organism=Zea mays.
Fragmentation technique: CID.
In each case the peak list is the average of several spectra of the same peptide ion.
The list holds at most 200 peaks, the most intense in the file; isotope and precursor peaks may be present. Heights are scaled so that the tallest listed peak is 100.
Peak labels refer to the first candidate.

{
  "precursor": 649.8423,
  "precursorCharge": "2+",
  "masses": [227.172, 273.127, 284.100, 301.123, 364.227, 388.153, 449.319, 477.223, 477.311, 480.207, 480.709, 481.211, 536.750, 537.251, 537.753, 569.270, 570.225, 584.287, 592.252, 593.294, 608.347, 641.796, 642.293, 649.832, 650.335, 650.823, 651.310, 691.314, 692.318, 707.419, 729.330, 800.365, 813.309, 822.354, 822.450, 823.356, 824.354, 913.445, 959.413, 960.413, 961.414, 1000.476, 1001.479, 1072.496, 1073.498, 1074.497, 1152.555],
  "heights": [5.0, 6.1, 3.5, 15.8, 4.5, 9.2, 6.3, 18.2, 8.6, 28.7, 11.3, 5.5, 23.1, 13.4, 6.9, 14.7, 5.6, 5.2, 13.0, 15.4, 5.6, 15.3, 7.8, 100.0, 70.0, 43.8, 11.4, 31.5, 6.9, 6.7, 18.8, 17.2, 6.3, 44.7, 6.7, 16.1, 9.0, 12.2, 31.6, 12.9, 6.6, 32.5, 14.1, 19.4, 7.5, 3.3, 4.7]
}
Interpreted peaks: 477.223 -> y4+ | 592.252 -> y5+ | 691.314 -> y6+ | 822.354 -> y7+ | 959.413 -> y8+ | 480.207 -> y8++ | 1072.496 -> y9+ | 536.750 -> y9++ | 593.294 -> y10++ | 227.172 -> b2+ | 477.311 -> b4+ | 608.347 -> b5+ | 707.419 -> b6+ | 822.450 -> b7+ | 1152.555 -> b10+ | 584.287 -> y10-H2O++ | 449.319 -> a4+ | 649.832 -> p++ | 364.227 -> internal-LLH | 480.709 -> y8++ isotope | 481.211 -> y8++ 2nd isotope | 537.251 -> y9++ isotope | 537.753 -> y9++ 2nd isotope | 650.335 -> p++ isotope | 692.318 -> y6+ isotope | 823.356 -> y7+ isotope | 824.354 -> y7+ 2nd isotope | 960.413 -> y8+ isotope | 961.414 -> y8+ 2nd isotope | 1073.498 -> y9+ isotope | 1074.497 -> y9+ 2nd isotope
Putative peptide: ILLHMVDSNEK (confident, 99%)
Calculated monoisotopic mass: 1297.6700 Da
Share of listed intensity explained: 70%
Bond coverage: 8 of 10
Stretches of unproven order: S8-E10